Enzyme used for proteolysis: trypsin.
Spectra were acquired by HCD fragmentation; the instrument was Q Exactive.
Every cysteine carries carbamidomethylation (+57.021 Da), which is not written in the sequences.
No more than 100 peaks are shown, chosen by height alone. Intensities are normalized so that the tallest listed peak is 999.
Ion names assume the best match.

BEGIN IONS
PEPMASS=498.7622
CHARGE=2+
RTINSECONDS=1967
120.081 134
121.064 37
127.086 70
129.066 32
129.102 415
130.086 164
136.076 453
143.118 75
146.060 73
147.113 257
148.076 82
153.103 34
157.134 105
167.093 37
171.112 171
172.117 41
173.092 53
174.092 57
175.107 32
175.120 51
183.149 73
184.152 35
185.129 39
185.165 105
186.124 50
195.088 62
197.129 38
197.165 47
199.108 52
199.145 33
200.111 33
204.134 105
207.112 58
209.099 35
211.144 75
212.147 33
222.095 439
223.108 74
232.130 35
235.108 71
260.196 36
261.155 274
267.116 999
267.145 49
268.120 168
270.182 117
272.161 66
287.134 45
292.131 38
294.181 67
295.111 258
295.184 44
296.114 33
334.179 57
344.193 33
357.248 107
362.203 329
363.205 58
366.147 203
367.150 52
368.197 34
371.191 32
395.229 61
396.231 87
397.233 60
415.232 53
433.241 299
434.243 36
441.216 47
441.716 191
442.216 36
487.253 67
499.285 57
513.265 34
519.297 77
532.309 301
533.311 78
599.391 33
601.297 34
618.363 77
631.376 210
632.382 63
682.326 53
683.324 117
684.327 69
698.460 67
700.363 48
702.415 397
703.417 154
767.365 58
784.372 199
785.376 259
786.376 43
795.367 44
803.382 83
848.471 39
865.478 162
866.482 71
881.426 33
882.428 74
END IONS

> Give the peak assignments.
129.102,y1-H2O
130.086,y1-NH3
136.076,immonium Y
143.118,int. AV-CO
147.113,y1
171.112,int. AV
172.117,int. AV isotope
173.092,int. AT
186.124,y2-H2O
199.145,int. VV
204.134,y2
207.112,int. YA-CO
235.108,int. YA
261.155,y3
267.116,a2
268.120,a2 isotope
270.182,int. AVV
272.161,int. VAT
287.134,int. ATGG
295.111,b2
296.114,b2 isotope
334.179,int. YAV
344.193,y4-H2O
362.203,y4
363.205,y4 isotope
366.147,b3
367.150,b3 isotope
415.232,y5-H2O
433.241,y5
434.243,y5 isotope
532.309,y6
533.311,y6 isotope
631.376,y7
632.382,y7 isotope
702.415,y8
703.417,y8 isotope
865.478,y9
866.482,y9 isotope

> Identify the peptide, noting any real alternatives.
1. MYAVVATGGK (almost certain)

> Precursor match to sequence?
The error is -1.2 ppm relative to the theoretical m/z of 498.7628.

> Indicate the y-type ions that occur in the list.
y1, y2, y3, y4, y5, y6, y7, y8 and y9.

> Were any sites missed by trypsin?
The peptide contains none.

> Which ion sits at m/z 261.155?
Identity of m/z 261.155: y3 - the last 3 residues (GGK), charge 1+.